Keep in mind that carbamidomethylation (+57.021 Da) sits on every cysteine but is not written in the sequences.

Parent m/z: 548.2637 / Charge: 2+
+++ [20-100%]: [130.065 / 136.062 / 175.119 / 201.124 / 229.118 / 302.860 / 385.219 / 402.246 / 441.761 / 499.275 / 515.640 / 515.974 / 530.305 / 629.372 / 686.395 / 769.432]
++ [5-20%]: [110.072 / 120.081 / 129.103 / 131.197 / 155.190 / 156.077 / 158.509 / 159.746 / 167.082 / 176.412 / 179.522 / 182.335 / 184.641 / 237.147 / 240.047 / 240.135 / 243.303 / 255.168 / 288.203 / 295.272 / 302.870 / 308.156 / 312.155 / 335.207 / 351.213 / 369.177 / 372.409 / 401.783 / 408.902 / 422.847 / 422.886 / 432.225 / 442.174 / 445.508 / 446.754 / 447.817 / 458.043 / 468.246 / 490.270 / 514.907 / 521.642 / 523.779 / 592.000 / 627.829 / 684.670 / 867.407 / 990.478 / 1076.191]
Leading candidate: DLT[Phospho]GVQNLR (secure)
Mods: phosphorylation on T3 | Monoisotopic mass: 1094.5121 Da | Mass error: +0.6 ppm | Bonds covered: 7 of 8 | Protein's organism: Homo sapiens | Neutral mass: 1094.513 Da
Peak identities:
m/z 201.12: a2
m/z 499.28: p-H3PO4++
m/z 769.43: y7-H3PO4
m/z 530.31: y4
m/z 686.40: y6
m/z 385.22: y3-NH3
m/z 402.25: y3
m/z 175.12: y1
m/z 629.37: y5
m/z 229.12: b2
m/z 441.76: y8-H3PO4++
m/z 312.16: b3-H3PO4
m/z 369.18: b4-H3PO4
m/z 288.20: y2
m/z 867.41: y7
m/z 468.25: b5-H3PO4

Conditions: The sample derives from Homo sapiens. Conditions of this sample: material: brain tissue, entorhinal cortex; clinical group: Alzheimer's disease (Braak stage III-IV); extract: Fe(III)-IMAC phosphopeptide enrichment. The proteins underwent trypsin digestion. These are HCD spectra acquired on Q Exactive HF.